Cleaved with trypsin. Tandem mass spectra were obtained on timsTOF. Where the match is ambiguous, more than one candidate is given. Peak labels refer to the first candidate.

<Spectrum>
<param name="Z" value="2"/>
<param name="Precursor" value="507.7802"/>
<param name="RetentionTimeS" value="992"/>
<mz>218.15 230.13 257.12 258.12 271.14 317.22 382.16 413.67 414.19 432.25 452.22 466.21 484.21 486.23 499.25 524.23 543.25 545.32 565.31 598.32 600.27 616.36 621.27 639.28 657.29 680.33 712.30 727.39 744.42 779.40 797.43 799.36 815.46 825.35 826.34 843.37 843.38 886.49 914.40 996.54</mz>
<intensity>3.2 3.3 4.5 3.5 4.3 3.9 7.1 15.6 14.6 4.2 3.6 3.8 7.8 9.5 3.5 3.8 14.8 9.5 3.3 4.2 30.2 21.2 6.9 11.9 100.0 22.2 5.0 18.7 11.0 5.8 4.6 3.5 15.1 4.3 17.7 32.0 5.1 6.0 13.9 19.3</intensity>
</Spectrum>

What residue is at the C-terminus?
Lysine, i.e. K.

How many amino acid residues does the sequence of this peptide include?
It contains 10 residues.

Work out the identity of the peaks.
  680.33 b7-H2O
  616.36 y6
  727.39 y7-NH3
  815.46 y8
  744.42 y7
  545.32 y5
  382.16 b4-NH3
  886.49 y9
  779.40 b8-H2O
  797.43 y8-H2O
  271.14 b3
  432.25 y4
  317.22 y3
  452.22 b5-H2O
  565.31 b6-H2O
  218.15 y2

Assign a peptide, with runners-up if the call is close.
1. QAAQALDVAK	high

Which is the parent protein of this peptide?
Intestinal-type alkaline phosphatase (ALPI, P19111), residues 34 to 43; it is shared, with other genes numbering 6.

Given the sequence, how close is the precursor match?
m/z (calc) = 507.7826; error = -4.6 ppm.